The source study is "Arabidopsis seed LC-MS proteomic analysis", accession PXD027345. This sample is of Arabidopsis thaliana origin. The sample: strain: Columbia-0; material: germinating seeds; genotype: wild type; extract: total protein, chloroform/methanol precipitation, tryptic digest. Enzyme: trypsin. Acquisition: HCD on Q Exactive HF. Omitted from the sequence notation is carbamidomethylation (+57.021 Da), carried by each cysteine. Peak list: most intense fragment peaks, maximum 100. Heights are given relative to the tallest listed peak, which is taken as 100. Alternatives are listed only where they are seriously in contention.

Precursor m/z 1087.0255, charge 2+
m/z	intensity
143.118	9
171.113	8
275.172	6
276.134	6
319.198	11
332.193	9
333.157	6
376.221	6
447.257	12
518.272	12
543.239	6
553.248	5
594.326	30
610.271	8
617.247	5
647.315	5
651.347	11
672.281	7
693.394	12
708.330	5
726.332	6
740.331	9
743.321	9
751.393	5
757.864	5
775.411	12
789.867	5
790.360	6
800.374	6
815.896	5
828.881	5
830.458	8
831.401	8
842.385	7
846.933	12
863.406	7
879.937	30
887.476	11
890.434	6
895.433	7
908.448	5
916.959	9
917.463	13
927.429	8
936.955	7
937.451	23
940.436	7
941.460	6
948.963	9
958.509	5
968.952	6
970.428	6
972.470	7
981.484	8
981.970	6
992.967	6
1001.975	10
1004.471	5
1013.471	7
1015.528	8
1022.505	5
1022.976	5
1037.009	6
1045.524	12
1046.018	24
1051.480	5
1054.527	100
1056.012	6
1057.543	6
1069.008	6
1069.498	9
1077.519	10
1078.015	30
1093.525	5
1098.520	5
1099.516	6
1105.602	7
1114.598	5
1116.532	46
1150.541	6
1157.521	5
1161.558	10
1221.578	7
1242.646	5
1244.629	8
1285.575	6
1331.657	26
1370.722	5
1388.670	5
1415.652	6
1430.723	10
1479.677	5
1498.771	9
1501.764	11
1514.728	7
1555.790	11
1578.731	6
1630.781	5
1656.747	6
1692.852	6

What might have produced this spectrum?
AVEN(deam)GAEAVSKPEDKEWGQK
Probability correct: 98%
Other contenders: -

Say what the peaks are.
a2 at 143.118; b2 at 171.113; y2 at 275.172; y3 at 332.193; y4 at 518.272; b6 at 543.239; y5 at 647.315; b7 at 672.281; b8 at 743.321; y13 2+ at 751.393; y6 at 775.411; b9 at 842.385; y16 2+ at 879.937; y7 at 890.434; y17 2+ at 937.451; y18-H2O 2+ at 992.967; y18 2+ at 1001.975; parent-H2O 2+ at 1078.015; y9-H2O at 1098.520; y9-H2O isotope at 1099.516; y9 at 1116.532; y10 at 1244.629; y11 at 1331.657; y12 at 1430.723; y13 at 1501.764